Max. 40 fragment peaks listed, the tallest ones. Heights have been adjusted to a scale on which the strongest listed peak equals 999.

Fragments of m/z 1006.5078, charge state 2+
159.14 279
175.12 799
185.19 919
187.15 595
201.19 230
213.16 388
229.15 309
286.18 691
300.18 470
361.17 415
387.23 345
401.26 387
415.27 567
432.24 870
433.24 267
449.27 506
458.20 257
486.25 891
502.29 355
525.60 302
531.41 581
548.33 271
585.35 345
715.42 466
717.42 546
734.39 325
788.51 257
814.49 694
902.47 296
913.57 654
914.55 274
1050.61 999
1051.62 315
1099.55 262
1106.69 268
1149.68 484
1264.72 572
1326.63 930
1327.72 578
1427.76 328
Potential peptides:
1) DAVEAVYDVHVVNVTPER (firm)
Explained intensity: 55%
Bond coverage: 14 of 17
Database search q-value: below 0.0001
Protein's organism: Mycolicibacterium smegmatis
Observed mass: 2011.001 Da
Stretches of unproven order: D1-A2, N13-V14, P16-E17
Ions assigned:
159.14 279 a2
175.12 799 y1
185.19 919 ?
187.15 595 b2
201.19 230 ?
213.16 388 ?
229.15 309 ?
286.18 691 b3
300.18 470 ?
361.17 415 ?
387.23 345 a4
401.26 387 y3
415.27 567 b4
432.24 870 ?
433.24 267 ?
449.27 506 ?
458.20 257 a5
486.25 891 b5
502.29 355 y4
525.60 302 ?
531.41 581 ?
548.33 271 ?
585.35 345 b6
715.42 466 y6
717.42 546 ?
734.39 325 ?
788.51 257 ?
814.49 694 y7
902.47 296 ?
913.57 654 y8
914.55 274 y8+i
1050.61 999 y9
1051.62 315 y9+i
1099.55 262 b10
1106.69 268 ?
1149.68 484 y10
1264.72 572 y11
1326.63 930 ?
1327.72 578 ?
1427.76 328 y12

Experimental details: Sample origin: Mycolicibacterium smegmatis. The sample: material: whole cells; medium: Middlebrook 7H9; time: mid-exponential phase (OD600 0.8); genotype: wild type. Protein cleavage by trypsin. Acquisition instrument: Orbitrap Fusion. Expect fragment mass errors of up to 0.5 m/z.